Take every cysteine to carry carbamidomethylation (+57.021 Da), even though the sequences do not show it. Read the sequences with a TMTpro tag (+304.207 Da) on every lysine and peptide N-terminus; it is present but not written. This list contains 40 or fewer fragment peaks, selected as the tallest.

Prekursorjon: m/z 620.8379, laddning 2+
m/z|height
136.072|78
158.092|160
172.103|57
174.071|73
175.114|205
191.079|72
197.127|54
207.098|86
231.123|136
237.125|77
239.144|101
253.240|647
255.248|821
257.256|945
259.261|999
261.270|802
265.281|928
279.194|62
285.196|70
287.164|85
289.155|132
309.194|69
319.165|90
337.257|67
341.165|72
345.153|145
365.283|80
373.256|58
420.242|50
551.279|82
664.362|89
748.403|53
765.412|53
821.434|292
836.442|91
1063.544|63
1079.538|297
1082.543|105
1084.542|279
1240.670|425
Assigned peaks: y5 2+ at 289.16, y7 at 821.43, b1 at 420.24, b2 at 551.28, b3 at 664.36, b4 at 765.41, b5 at 836.44, y1-NH3 at 158.09, precursor at 1240.67
Proposed peptides:
- DMLTAVMR	90%
Elemental formula: C46[13C]7H94N12[15N]2O15S2
Monoisotopic mass: 1239.6640 Da
Precursor mass error: -2.2 ppm
Share of listed intensity explained: 15%
Backbone bonds with an ion: 5 of 7
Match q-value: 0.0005
Protein match: Hydroxymethylglutaryl-CoA lyase, mitochondrial (Hmgcl, A0A9J7FCZ1)
Taxon: Cricetulus griseus
Order taken from the database: V6-R8

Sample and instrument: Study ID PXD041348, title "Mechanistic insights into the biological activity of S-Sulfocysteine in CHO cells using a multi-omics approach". The material is from Cricetulus griseus. Recorded for this sample: run type: fraction series; strain: CHO-K1 GS; material: cells; extract: tryptic peptides, high pH reversed-phase fraction; fraction: fraction 3. Peptides were produced with trypsin as the protease. For these measurements the instrument was timsTOF Pro.